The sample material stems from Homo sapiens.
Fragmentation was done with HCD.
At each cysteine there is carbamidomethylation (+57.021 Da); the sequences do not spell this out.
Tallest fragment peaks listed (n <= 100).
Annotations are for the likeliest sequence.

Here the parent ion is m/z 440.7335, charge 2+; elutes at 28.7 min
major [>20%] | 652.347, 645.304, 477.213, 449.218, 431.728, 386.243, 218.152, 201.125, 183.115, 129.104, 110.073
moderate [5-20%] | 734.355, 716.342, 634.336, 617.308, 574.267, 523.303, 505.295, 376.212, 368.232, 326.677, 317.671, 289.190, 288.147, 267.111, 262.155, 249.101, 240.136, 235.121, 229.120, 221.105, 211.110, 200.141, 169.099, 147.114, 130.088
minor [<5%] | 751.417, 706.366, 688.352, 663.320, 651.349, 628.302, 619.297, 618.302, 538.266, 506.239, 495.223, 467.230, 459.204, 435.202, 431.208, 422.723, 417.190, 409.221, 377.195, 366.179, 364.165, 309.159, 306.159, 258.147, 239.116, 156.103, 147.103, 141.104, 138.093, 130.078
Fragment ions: y1 +K (147.114), y2 +A (218.152), y3 +A (289.190), y4 +P (386.243), y5 +H (523.303), y5++ (262.155), y6 +Q[+0.9840] (652.347), y6++ (326.677), y7 +V (751.417), y7++ (376.212), b2 +EV (229.120), b4 +Q[+0.9840]H (495.223), b6 +PA (663.320), b7 +A (734.355), y1-H2O (129.104), y1-NH3 (130.088), y2-H2O (200.141), y4-H2O (368.232), b2-H2O (211.110), b4-H2O (477.213), b5-H2O (574.267), b6-H2O (645.304), b7-H2O (716.342), a2 (201.125), a4 (467.230), parent-H2O++ (431.728), internal PA-CO (141.104), internal PA (169.099), internal HP (235.121), internal Q[+0.9840]H-CO (239.116), internal PAA (240.136), internal Q[+0.9840]H (267.111), internal HPA (306.159), internal Q[+0.9840]HP (364.165), internal VQ[+0.9840]H (366.179), internal HPAA (377.195), internal Q[+0.9840]HPA (435.202), imm. H (110.073)
Call: EVQ[+0.9840]HPAAK - 0.99
Chemical formula: C38H61N11O13
Mass error: +8.4 ppm
Protein match: T-complex protein 1 subunit theta (CCT8, P50990)
Observed mass: 879.452 Da